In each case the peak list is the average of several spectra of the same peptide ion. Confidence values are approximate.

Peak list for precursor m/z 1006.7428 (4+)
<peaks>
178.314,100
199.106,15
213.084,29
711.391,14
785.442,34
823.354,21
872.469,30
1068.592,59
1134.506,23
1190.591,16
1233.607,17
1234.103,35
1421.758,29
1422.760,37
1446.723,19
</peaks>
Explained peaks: 213.084 -> internal PD | 711.391 -> y13 2+ | 785.442 -> y7 | 823.354 -> b7 | 872.469 -> y8 | 1068.592 -> y10 | 1134.506 -> b10 | 1233.607 -> y23 2+ | 1234.103 -> y23 2+ isotope | 1421.758 -> y13 | 1422.760 -> y13 isotope
Match: QM[+15.9949]ASLFEPDVPEVVSGEDVTQAEQPQQPVSPAINDKK
Certainty: 60%
Lower-ranked matches: nothing close

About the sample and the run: The sample is from Escherichia coli. How were the ions fragmented? By HCD.